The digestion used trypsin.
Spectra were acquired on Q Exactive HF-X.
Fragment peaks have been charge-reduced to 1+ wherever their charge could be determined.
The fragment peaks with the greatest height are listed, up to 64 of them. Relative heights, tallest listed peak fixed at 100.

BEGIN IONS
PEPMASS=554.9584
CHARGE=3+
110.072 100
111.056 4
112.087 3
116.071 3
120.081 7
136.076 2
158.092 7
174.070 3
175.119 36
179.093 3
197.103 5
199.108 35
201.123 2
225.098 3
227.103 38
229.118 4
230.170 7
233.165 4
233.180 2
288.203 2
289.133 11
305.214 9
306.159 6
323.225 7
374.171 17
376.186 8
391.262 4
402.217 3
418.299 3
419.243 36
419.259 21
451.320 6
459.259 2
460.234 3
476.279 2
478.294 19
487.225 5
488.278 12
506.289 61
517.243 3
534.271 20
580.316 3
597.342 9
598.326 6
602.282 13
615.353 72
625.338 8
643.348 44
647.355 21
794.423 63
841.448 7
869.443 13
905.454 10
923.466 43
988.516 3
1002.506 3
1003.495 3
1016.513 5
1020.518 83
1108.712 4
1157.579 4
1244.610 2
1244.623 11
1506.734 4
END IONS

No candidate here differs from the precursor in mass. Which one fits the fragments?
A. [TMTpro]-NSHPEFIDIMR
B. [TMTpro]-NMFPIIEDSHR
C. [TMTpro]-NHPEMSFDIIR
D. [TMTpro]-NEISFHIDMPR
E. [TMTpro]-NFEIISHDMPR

A ([TMTpro]-NSHPEFIDIMR). Ion types: b and y; matched: 16 for A, 5 for B, 4 for C, 3 for D and 3 for E.

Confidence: near certain
Explained peaks: imm(H) at 110.072, y8 at 1020.518, a3 at 615.353, y6 at 794.423, b2 at 506.289, b3 at 643.348, y7 at 923.466, int. PE at 227.103, y1 at 175.119, y3 at 419.243, int. PE-CO at 199.108, y5 at 647.355, b1 at 419.259, y4 at 534.271, a2 at 478.294, int. PEF at 374.171, b5 at 869.443, int. PEFID at 602.282, b2-H2O at 488.278, b8 at 1244.623, y2-NH3 at 289.133, y7-H2O at 905.454, intact tag at 305.214, b3-H2O at 625.338, int. FID at 376.186, a5 at 841.448, imm(F) at 120.081, y1-NH3 at 158.092, y2 at 306.159, b6 at 1016.513, int. SH-CO at 197.103, int. ID at 229.118, y9 at 1157.579, a1 at 391.262, a6 at 988.516, y4-NH3 at 517.243, imm(R-NH3) at 112.087, int. SH at 225.098, y3-NH3 at 402.217, y8-H2O at 1002.506, y8-NH3 at 1003.495, y10 at 1244.610, int. ID-CO at 201.123